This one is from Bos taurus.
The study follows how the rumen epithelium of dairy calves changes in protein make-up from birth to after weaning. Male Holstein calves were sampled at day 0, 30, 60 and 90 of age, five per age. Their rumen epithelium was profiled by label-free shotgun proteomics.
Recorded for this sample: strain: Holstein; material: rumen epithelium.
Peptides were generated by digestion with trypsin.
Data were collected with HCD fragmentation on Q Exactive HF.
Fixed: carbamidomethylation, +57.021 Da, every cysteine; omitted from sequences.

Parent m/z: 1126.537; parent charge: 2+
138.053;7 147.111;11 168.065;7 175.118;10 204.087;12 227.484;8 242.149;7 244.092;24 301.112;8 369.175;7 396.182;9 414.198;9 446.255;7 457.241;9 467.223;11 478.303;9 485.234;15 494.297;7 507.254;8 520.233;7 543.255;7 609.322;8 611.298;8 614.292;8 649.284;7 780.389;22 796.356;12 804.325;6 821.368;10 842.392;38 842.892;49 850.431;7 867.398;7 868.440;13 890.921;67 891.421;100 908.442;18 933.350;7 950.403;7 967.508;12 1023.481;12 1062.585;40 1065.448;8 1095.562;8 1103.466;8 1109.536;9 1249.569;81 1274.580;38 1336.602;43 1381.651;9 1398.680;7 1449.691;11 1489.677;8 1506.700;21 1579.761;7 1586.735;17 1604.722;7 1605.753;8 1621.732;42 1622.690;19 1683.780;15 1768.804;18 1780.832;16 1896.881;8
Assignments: 147.111 y1; 242.149 int. ALG; 244.092 b3; 301.112 int. DQG; 396.182 b5-H2O; 414.198 b5; 446.255 y4; 457.241 a6; 467.223 b6-H2O; 485.234 b6; 609.322 y5; 614.292 b7-H2O; 780.389 y7; 891.421 y8-NH3; 908.442 y8; 1023.481 y9; 1249.569 y11; 1336.602 y12; 1449.691 y13; 1489.677 y14-NH3; 1506.700 y14
Peptide call: GDALGAFNGLSPEDQGNYEAVK
Estimated confidence: 90%
Elemental formula: C97H146N26O36; Calculated monoisotopic mass: 2251.0393 Da; Share of listed intensity explained: 42%; Backbone bonds with an ion: 13 of 21; Order not shown by the fragments: G1-A3, L4-G5, F7-N8, P12-E13, G16-N17, E19-V21